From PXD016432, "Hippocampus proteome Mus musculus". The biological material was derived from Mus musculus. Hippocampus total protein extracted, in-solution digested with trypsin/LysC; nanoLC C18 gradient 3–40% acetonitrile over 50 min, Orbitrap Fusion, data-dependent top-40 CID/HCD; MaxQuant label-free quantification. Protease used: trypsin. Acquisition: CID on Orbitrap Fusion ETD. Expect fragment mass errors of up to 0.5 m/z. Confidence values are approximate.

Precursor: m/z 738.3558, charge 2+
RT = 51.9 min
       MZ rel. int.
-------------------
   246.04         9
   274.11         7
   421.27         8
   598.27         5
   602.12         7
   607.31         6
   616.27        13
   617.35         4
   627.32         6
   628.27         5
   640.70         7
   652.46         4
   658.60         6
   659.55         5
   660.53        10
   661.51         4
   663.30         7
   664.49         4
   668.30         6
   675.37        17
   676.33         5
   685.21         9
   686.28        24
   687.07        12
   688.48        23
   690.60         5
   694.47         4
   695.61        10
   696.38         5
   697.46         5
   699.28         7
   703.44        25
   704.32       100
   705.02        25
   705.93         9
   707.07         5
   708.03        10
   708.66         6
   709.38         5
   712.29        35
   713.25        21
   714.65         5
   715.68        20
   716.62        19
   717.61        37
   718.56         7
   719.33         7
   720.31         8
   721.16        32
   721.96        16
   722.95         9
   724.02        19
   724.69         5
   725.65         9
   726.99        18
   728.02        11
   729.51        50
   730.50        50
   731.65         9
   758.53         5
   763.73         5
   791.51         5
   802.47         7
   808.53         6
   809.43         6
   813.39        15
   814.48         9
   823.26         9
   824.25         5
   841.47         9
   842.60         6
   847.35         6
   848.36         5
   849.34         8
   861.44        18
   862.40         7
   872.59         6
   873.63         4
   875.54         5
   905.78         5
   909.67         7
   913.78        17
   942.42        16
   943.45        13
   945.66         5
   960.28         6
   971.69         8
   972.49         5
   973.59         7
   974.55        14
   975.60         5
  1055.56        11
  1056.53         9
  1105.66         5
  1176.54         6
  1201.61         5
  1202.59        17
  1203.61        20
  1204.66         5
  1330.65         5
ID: C(+57.02)IFLEWDHVEK (highly likely)
Modified residues: carbamidomethylation on C1
Calculated monoisotopic mass: 1474.6915 Da
Error: +3.8 ppm
Cleavages seen: 5 of 10
From protein: Leucine-rich glioma-inactivated protein 1 (Lgi1, Q9JIA1)
Position in protein: 260-270
Precursor neutral mass: 1474.697 Da
Fragment annotation:
* 729.51 = precursor-H2O^2
* 1202.59 = y9
* 942.42 = y7
* 813.39 = y6
* 1055.56 = y8
* 814.48 = y6 M+1
* 246.04 = a2
* 1056.53 = y8 M+1
* 849.34 = b6
* 421.27 = b3
* 274.11 = b2
* 663.30 = b5
* 627.32 = y5